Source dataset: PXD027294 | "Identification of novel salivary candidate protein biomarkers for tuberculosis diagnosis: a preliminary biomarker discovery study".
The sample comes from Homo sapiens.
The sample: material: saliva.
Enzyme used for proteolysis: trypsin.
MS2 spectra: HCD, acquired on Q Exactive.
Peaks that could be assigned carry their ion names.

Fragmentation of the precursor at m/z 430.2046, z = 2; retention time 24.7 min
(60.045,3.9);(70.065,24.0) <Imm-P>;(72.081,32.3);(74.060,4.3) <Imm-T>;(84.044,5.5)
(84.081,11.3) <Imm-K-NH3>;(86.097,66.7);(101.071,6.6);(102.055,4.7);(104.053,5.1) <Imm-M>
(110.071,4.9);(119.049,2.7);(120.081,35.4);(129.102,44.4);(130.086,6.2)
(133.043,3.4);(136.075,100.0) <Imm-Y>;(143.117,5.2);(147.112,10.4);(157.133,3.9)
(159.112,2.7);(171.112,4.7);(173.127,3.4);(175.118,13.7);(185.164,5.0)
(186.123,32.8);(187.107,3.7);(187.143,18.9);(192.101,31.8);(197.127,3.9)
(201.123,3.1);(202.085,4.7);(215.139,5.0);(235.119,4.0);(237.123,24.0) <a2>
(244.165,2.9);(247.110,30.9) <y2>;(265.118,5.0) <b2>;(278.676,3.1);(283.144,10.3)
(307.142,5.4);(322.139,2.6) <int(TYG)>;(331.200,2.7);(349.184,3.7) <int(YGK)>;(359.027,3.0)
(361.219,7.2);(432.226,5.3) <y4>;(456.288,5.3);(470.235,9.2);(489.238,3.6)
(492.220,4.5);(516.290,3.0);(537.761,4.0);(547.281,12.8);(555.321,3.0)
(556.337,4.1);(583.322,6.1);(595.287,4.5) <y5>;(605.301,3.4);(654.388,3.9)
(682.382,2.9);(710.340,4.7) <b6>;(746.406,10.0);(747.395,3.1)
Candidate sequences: {"YTYGKPM": "35%"}